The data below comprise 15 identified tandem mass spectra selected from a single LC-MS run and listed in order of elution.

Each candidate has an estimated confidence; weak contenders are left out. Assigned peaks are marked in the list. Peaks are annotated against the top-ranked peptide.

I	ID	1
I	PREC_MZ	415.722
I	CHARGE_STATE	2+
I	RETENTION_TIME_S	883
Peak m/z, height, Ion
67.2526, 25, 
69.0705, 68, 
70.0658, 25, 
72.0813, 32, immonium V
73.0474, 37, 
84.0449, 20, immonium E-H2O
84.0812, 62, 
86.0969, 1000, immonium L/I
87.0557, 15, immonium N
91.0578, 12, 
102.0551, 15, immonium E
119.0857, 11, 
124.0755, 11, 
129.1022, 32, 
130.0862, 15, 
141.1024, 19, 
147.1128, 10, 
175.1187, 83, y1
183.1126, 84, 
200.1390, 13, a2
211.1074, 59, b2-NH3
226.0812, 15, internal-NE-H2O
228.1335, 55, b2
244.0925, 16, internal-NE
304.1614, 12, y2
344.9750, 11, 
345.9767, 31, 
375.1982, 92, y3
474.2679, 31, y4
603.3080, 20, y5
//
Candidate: INEVAER
P(correct): 0.99

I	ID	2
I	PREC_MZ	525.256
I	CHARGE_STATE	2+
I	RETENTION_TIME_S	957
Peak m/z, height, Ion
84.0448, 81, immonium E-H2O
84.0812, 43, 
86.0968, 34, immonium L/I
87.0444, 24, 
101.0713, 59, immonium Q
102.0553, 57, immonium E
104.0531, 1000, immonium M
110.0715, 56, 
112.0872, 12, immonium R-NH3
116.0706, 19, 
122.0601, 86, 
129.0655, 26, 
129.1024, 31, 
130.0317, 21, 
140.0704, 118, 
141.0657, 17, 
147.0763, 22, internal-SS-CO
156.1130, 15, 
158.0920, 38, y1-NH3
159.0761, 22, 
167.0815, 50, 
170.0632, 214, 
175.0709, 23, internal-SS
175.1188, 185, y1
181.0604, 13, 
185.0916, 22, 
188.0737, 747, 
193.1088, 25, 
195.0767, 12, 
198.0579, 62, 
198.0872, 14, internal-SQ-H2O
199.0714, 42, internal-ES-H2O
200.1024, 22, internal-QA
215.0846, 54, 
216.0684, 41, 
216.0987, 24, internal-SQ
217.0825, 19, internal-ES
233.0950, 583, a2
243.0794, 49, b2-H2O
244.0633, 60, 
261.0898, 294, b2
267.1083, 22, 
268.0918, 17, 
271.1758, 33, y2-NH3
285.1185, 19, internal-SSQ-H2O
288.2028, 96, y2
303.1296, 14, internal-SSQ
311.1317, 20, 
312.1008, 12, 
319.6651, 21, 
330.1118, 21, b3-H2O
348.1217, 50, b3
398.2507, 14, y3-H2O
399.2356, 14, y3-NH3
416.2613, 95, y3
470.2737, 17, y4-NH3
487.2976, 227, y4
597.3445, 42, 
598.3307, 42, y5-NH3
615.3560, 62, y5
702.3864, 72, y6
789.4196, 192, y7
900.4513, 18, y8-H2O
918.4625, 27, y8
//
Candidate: MESSQAQLR
P(correct): 0.99

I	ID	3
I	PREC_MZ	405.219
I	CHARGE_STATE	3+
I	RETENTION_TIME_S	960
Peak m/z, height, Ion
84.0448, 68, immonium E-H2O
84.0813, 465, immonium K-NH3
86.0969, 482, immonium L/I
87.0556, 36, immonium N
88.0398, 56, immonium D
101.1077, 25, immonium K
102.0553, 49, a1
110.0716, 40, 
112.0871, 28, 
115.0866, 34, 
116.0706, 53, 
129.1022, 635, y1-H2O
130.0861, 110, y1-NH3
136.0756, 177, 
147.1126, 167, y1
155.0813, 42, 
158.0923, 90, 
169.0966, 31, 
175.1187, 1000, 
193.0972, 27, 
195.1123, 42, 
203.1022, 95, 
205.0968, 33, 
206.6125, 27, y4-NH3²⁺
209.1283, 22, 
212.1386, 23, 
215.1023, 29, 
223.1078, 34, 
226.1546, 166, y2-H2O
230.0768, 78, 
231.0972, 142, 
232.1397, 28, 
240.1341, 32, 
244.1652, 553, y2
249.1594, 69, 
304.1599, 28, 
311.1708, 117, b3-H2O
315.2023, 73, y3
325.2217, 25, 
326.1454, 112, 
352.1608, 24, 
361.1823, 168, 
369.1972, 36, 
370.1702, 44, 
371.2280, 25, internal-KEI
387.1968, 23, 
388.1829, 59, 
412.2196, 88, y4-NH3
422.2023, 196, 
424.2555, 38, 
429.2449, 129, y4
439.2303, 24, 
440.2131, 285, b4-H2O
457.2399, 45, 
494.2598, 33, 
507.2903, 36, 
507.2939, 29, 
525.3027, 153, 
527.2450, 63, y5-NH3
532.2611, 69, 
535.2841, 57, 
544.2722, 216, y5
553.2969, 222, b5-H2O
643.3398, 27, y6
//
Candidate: EAKEIVDNAPK
P(correct): 0.99

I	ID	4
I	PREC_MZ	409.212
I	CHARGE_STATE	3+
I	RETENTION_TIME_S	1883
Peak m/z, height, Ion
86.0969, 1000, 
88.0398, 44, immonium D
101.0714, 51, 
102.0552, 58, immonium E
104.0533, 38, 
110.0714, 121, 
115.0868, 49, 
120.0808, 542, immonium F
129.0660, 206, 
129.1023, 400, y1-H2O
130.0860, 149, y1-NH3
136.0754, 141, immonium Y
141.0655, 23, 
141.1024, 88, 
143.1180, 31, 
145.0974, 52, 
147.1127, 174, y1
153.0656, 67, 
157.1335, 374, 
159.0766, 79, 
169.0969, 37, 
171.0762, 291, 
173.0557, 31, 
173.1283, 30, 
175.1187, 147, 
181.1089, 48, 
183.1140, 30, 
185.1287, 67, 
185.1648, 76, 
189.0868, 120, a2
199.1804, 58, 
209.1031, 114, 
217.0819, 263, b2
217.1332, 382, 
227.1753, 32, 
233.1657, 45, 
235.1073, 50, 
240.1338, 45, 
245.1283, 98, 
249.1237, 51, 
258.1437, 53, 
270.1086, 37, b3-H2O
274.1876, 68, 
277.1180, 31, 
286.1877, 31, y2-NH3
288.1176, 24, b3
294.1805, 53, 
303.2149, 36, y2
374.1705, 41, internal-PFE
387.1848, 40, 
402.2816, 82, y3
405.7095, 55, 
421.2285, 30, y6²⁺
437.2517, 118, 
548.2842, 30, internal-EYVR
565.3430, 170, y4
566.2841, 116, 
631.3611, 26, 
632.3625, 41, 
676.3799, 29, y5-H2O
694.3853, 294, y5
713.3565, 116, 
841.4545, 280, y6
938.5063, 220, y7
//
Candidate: TDAPFEYVRK
P(correct): 0.99

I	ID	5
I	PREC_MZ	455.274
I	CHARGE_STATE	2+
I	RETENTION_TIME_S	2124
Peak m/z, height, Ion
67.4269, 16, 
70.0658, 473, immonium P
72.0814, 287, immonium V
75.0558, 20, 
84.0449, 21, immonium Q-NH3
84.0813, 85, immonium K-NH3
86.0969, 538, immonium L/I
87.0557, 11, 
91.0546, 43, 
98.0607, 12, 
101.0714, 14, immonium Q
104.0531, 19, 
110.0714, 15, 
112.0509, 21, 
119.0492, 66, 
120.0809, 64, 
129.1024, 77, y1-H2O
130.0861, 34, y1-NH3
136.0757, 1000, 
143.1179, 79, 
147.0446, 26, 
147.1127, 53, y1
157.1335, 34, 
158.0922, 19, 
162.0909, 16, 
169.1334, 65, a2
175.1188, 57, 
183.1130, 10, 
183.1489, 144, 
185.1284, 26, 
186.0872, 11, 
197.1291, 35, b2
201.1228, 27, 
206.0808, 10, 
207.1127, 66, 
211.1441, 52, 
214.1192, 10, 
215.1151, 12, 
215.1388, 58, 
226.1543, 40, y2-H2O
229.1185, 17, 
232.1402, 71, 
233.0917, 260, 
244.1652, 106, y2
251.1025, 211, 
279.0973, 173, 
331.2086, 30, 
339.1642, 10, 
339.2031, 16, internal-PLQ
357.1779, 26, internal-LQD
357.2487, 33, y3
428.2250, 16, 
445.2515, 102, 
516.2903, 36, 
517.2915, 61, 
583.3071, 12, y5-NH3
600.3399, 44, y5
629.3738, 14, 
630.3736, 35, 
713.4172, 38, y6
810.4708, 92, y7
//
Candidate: VPLQDLPK
P(correct): 0.99

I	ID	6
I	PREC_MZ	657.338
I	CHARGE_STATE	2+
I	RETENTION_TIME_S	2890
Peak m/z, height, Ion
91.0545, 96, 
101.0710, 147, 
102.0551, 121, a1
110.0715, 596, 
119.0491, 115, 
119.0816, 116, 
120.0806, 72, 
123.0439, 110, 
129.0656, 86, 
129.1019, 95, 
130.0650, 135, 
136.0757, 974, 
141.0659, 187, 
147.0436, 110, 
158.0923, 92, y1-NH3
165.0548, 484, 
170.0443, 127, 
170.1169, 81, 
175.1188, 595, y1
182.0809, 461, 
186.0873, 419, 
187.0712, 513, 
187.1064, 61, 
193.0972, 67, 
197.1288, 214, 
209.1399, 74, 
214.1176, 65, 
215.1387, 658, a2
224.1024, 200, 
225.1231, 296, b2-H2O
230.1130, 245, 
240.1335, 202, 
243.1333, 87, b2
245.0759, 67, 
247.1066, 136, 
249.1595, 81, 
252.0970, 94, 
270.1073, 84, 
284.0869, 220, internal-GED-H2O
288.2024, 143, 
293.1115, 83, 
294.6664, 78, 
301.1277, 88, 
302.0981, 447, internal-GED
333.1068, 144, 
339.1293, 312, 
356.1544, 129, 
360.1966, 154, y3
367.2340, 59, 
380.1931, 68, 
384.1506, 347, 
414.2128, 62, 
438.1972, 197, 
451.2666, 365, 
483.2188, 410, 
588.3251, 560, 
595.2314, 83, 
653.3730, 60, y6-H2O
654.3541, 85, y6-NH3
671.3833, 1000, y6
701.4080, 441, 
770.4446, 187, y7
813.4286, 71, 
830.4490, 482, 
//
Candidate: ELGEDVPTIANR
P(correct): 0.90

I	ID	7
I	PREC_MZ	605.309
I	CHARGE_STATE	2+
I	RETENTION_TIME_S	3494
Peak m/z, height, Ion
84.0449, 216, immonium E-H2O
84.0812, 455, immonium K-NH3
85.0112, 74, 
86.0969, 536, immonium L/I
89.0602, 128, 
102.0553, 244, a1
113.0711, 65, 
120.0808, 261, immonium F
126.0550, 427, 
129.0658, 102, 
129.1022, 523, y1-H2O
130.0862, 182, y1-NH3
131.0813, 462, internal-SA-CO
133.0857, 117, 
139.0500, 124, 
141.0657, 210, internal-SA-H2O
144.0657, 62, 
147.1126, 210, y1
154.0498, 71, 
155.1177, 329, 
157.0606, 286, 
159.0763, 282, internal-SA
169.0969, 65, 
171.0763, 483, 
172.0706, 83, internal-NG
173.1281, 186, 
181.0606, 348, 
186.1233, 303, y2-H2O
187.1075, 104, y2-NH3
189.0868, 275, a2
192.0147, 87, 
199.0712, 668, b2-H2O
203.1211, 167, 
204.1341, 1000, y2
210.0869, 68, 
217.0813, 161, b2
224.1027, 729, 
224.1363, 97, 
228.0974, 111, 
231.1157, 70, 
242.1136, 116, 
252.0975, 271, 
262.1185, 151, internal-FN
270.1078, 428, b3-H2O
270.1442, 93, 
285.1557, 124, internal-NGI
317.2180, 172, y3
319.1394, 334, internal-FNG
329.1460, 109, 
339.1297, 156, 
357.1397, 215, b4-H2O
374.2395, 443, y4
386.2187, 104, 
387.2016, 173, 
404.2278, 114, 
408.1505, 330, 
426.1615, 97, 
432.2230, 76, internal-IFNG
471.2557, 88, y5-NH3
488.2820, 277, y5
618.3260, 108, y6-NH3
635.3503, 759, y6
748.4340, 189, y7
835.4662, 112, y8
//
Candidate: ESASSIFNGIGK
P(correct): 0.99

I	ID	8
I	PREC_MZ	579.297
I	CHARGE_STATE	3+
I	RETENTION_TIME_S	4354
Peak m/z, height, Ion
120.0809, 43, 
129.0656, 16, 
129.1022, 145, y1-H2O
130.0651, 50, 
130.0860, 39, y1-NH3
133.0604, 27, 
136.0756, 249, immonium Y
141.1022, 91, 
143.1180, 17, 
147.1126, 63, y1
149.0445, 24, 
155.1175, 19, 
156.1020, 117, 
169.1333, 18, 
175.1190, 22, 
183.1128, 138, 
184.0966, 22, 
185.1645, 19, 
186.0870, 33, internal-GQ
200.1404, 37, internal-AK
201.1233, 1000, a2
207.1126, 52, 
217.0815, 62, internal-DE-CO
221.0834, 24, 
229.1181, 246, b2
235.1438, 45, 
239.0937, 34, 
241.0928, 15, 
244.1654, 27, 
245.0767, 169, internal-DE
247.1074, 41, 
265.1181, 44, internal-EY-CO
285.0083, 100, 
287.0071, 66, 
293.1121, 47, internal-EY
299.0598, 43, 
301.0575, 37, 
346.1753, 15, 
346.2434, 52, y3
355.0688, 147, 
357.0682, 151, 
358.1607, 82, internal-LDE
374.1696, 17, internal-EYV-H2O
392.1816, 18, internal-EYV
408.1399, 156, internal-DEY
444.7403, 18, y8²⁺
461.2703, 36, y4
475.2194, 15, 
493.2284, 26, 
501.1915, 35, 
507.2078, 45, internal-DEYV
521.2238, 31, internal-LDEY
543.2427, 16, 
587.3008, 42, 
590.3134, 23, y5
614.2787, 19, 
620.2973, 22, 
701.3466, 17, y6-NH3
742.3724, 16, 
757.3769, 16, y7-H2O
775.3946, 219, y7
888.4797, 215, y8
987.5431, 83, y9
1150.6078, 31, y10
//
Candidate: DILDEYVIGQEDAKK
P(correct): 0.99

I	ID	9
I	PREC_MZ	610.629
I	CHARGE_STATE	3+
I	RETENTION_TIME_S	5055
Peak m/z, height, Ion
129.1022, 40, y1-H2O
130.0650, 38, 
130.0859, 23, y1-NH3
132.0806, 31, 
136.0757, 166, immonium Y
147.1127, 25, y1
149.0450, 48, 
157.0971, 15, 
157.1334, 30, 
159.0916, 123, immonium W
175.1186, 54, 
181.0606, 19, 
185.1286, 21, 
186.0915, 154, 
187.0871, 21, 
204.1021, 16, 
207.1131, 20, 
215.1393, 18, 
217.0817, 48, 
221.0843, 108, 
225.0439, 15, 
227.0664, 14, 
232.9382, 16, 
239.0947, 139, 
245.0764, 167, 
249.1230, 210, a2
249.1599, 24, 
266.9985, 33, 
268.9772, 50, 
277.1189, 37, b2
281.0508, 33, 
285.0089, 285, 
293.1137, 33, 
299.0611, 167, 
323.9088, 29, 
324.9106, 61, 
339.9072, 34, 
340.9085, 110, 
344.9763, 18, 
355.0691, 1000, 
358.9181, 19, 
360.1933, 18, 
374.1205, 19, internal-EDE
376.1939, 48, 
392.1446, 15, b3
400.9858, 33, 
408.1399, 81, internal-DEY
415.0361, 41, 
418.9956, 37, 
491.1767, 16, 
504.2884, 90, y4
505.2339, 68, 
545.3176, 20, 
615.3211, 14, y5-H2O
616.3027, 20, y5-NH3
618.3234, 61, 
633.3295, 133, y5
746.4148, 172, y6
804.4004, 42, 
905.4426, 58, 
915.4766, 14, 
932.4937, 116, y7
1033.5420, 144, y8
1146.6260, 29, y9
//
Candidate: FEDEYLTWLESNRK
P(correct): 0.99

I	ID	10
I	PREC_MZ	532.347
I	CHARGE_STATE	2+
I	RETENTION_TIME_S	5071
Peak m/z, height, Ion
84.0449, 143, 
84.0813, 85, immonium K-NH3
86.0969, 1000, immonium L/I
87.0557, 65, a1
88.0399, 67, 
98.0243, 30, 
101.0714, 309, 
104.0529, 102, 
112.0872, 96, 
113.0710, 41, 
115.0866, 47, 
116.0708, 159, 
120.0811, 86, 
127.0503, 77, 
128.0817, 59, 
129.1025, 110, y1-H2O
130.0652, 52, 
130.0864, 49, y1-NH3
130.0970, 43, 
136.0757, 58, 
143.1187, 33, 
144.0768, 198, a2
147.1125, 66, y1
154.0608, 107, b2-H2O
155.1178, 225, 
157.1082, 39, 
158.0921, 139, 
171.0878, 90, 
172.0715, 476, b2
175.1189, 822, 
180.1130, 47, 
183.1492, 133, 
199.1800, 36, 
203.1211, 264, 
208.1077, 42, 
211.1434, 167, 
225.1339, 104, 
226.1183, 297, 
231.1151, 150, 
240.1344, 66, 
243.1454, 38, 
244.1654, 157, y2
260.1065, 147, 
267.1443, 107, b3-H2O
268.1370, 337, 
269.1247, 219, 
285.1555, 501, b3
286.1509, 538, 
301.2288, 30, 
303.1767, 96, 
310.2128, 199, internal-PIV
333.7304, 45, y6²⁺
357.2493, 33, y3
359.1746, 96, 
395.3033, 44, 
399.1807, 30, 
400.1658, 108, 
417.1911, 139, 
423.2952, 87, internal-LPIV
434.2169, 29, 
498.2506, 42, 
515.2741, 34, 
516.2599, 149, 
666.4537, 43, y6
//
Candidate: NGILPIVLPK
P(correct): 0.99

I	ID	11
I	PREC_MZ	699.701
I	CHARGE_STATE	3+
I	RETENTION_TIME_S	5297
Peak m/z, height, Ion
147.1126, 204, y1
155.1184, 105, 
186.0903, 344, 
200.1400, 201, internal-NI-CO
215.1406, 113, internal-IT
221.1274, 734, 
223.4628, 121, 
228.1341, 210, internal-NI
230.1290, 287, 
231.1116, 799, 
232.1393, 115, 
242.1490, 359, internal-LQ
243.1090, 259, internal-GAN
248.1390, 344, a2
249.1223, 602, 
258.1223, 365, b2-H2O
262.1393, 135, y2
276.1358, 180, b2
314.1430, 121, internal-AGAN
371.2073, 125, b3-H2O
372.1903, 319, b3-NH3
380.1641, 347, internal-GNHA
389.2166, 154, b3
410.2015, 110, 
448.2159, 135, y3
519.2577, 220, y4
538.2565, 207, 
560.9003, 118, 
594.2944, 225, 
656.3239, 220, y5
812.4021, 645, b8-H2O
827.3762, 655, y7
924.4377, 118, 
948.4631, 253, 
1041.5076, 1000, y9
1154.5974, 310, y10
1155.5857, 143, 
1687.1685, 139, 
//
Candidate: QFLQAGANIITLGNHAWDK
P(correct): 0.99

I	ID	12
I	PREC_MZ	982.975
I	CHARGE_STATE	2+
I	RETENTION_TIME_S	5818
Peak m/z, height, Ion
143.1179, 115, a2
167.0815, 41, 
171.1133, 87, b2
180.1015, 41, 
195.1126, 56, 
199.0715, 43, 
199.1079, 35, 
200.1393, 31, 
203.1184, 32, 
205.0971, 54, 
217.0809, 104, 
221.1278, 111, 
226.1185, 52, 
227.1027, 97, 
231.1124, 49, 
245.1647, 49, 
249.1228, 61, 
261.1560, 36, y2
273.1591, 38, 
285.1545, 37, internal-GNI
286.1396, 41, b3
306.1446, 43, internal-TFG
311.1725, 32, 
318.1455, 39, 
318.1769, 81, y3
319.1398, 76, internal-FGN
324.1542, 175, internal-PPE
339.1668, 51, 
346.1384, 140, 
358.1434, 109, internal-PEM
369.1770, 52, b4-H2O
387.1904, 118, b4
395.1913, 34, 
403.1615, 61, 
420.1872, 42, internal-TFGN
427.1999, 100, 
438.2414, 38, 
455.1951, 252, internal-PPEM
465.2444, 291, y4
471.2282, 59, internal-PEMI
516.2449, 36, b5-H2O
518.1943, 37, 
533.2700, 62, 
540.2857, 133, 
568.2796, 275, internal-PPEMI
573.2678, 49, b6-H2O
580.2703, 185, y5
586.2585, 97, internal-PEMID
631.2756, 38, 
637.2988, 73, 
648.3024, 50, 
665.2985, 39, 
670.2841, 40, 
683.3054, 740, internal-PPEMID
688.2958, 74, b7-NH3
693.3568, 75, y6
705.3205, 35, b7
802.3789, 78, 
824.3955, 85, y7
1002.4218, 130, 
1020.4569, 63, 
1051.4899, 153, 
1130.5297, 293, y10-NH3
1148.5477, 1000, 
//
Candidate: AVDTFGNIPPEMIDFGNK
P(correct): 0.99

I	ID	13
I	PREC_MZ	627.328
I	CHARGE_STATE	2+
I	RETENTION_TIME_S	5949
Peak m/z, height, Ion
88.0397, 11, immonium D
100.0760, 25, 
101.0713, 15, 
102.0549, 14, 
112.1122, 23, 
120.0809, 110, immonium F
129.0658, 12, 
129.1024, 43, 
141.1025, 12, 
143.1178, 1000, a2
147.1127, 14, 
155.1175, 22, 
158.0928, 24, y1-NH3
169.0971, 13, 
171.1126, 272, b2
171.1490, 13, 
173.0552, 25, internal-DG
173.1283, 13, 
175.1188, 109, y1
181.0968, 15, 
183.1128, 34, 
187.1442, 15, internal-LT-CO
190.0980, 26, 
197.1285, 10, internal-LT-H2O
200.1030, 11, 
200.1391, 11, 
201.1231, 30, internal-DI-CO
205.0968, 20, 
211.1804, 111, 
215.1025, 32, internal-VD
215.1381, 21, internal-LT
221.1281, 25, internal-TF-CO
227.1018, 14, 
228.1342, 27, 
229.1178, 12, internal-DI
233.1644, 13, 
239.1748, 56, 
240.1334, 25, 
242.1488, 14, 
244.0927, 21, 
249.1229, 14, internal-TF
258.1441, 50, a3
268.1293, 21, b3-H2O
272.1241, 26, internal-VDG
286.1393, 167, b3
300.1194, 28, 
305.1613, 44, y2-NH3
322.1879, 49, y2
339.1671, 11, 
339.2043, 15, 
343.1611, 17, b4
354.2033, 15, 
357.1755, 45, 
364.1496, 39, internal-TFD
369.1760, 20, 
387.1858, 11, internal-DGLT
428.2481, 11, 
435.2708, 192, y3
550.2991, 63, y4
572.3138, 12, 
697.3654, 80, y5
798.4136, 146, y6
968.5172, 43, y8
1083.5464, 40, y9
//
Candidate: AVDGLTFDIFR
P(correct): 0.99

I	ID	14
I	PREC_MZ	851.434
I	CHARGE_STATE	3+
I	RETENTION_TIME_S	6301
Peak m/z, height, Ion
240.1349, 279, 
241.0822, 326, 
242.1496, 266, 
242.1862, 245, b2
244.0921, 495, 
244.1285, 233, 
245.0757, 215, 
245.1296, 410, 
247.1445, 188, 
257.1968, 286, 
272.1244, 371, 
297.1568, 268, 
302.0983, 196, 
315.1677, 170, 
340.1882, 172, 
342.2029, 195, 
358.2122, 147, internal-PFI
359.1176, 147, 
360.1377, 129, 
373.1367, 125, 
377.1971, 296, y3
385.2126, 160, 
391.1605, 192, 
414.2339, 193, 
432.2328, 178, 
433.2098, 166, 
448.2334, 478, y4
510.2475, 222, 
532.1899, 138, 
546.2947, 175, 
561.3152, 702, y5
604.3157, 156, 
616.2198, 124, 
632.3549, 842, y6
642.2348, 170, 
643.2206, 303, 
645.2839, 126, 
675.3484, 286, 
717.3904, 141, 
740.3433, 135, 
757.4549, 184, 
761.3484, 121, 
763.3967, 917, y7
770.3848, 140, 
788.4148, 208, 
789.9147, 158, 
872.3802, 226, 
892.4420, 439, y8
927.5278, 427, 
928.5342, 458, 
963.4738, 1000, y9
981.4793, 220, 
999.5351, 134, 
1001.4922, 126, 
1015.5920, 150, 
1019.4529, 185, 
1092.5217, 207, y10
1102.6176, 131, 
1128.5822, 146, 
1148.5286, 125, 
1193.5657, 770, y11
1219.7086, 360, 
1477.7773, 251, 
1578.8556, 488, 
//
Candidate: LKVPFISAGMDTVTEAEMAIAMAR
P(correct): 0.90

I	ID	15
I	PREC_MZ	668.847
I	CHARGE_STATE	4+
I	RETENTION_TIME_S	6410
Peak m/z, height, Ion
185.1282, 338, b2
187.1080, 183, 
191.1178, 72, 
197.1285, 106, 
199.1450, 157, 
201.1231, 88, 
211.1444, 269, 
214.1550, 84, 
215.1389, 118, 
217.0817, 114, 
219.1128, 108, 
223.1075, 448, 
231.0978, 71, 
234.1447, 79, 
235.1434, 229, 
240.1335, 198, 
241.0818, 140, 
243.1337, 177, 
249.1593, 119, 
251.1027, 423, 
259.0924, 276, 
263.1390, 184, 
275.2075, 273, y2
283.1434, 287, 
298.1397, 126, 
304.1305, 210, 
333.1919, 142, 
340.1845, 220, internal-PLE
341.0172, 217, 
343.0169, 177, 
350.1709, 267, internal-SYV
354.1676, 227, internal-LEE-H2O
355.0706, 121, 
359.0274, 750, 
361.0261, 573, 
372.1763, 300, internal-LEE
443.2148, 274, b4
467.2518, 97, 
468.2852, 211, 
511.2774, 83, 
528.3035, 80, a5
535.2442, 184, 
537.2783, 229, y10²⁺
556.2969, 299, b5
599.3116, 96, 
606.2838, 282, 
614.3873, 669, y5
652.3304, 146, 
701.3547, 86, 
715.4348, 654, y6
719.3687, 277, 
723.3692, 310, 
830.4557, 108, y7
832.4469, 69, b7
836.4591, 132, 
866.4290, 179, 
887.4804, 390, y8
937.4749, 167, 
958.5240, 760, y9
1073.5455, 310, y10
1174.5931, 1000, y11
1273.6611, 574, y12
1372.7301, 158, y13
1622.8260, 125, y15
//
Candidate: ALEEIIYFASYVVTDAGDTPLEKK
P(correct): 0.98

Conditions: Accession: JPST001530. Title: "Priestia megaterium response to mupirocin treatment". Derived from Priestia megaterium NBRC 15308 = ATCC 14581. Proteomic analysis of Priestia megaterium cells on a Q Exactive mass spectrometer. Recorded for this sample: strain: NBRC 15308 (ATCC 14581). The sample was digested using trypsin. For these measurements the instrument was Q Exactive.